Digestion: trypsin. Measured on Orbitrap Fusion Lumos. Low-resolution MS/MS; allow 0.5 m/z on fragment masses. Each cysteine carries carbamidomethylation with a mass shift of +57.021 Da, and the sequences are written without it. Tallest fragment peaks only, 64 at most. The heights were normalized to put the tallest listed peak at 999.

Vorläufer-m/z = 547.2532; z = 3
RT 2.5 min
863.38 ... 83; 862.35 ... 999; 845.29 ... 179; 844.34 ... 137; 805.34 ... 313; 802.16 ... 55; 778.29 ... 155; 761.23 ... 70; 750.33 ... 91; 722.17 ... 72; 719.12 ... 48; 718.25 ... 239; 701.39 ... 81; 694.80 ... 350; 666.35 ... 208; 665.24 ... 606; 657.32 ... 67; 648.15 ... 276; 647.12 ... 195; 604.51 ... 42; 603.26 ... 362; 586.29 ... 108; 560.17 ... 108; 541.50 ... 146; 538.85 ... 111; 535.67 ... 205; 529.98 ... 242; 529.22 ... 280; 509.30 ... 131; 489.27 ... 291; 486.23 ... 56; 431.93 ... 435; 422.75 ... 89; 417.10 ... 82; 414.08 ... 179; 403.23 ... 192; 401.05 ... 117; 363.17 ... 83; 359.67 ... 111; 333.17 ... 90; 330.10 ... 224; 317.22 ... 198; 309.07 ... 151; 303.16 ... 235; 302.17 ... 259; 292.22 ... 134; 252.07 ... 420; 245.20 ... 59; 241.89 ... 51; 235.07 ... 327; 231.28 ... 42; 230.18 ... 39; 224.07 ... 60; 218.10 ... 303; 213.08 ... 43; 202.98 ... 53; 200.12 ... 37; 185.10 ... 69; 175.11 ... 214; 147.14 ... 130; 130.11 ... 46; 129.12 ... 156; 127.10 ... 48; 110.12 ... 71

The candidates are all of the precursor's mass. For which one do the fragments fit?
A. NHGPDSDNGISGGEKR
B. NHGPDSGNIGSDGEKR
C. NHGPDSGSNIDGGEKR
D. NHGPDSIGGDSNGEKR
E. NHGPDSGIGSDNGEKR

E

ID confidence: 99%
Ion assignments: 110.12 -> H immonium | 175.11 -> y1 | 224.07 -> a2 | 235.07 -> b2-NH3 | 245.20 -> y4^2 | 252.07 -> b2 | 302.17 -> y5^2 | 303.16 -> y2 | 309.07 -> b3 | 333.17 -> b7^2 | 359.67 -> y6^2 | 403.23 -> y7^2 | 431.93 -> y8^2 | 489.27 -> y4 | 541.50 -> parent-H2O^3 | 560.17 -> y11^2 | 586.29 -> y5-NH3 | 603.26 -> y5 | 647.12 -> b7-H2O | 648.15 -> b7-NH3 | 657.32 -> y13-H2O^2 | 665.24 -> b7 | 694.80 -> y14^2 | 718.25 -> y6 | 719.12 -> y6+i | 761.23 -> b8-NH3 | 778.29 -> b8 | 805.34 -> y7 | 844.34 -> y8-H2O | 845.29 -> y8-NH3 | 862.35 -> y8 | 863.38 -> y8+i